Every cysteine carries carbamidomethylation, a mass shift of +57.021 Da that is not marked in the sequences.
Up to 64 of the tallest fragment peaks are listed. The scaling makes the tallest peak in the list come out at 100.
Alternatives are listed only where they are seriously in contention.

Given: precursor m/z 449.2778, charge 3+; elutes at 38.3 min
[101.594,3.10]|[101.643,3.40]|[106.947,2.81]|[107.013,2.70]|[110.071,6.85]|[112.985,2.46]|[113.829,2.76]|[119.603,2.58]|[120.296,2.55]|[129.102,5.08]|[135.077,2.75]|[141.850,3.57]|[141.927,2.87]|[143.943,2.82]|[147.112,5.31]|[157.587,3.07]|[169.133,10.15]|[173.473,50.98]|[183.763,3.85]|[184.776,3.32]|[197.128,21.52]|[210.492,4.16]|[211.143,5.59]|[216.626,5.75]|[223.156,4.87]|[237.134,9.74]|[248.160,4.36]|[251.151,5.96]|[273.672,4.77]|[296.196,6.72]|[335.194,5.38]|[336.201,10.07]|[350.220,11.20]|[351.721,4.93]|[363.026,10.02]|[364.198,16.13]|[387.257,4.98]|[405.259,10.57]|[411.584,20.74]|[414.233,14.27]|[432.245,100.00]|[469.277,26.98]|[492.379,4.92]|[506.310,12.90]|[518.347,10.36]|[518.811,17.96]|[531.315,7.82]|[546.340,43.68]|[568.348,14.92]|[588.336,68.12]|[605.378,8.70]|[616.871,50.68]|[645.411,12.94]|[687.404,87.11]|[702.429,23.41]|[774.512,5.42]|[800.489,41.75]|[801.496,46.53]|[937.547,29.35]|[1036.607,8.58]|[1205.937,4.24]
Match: IPVVHIVGVPSTK
Chance of being right: 99%
PTMs: none
Calculated monoisotopic mass: 1344.8129 Da
Explained intensity: 73%
Order not fixed by the main ion series: none
Labelled peaks: y1 (147.112), y2 (248.160), y3 (335.194), y4 (432.245), y4²⁺ (216.626), y5 (531.315), y6 (588.336), y7 (687.404), y8 (800.489), y9 (937.547), y9²⁺ (469.277), y10 (1036.607), y10²⁺ (518.811), y11²⁺ (568.348), y12²⁺ (616.871), y12³⁺ (411.584), b2 (211.143), b5 (546.340), b5²⁺ (273.672), y1-H2O (129.102), y4-H2O (414.233), a5 (518.347), PV-CO internal (169.133), PV internal (197.128), HI-CO internal (223.156), VH internal (237.134), HI internal (251.151), PVV internal (296.196), VVH internal (336.201), VHI internal (350.220), PVVHIV internal (645.411), H immonium (110.071)

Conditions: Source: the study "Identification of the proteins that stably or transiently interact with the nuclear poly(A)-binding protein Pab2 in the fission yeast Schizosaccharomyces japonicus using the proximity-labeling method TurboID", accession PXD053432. Sample source (organism): Schizosaccharomyces japonicus. Cells lysed in RIPA buffer; biotinylated proteins captured on streptavidin beads, trypsin-digested, desalted on SOLAµ plates; label-free nanoLC-MS/MS (Easy-nLC 1200, 60-min C18 gradient) on Orbitrap Fusion; MaxQuant search. Experimental condition: material: vegetative cells; genotype: parental strain (untagged); treatment: no bait (parental control); extract: streptavidin enrichment of biotinylated proteins. Protein digestion was performed with trypsin. How were the spectra acquired? On Orbitrap Fusion, using HCD.